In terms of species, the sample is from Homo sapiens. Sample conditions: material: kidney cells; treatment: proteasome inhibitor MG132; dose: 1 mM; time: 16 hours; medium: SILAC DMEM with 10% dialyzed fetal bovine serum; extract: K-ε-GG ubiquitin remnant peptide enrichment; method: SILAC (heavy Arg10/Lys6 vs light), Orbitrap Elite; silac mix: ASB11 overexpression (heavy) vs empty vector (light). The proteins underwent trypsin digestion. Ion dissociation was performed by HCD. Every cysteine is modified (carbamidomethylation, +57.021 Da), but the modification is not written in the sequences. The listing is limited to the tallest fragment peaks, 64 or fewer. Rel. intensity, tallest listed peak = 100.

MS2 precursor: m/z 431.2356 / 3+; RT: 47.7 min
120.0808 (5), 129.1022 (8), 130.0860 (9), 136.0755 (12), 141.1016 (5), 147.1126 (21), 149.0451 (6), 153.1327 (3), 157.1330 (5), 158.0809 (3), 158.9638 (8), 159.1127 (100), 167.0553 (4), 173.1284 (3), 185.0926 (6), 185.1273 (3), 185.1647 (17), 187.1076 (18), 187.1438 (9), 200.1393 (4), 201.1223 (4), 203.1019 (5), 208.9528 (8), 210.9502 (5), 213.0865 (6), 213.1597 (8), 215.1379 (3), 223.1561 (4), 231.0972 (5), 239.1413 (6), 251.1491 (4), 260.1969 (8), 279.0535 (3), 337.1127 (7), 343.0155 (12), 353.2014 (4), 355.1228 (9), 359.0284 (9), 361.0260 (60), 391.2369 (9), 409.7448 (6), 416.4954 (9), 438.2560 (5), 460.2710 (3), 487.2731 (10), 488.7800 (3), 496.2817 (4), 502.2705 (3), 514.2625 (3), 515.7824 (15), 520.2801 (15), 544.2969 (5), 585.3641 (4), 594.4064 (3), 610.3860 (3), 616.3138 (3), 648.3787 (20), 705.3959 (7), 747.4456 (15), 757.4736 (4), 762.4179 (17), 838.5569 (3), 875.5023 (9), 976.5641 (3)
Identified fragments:
* 129.1022 = y1-H2O
* 130.0860 = y1-NH3
* 147.1126 = y1
* 159.1127 = a2
* 187.1076 = b2
* 260.1969 = y2
* 391.2369 = y3
* 438.2560 = y6++
* 488.7800 = y7++
* 502.2705 = y4-H2O
* 520.2801 = y4
* 544.2969 = y8-H2O++
* 616.3138 = internal LK[+114.0429]EM
* 762.4179 = y5
* 875.5023 = y6
Sequence: SVETLK[+114.0429]EMIK (prob. 99%)
Chemical formula: C55H98N14O19S
Theoretical neutral mass: 1290.6853 Da
Bonds covered: 8 of 9
Measured neutral mass: 1290.685 Da
Order not shown by the fragments: S1-V2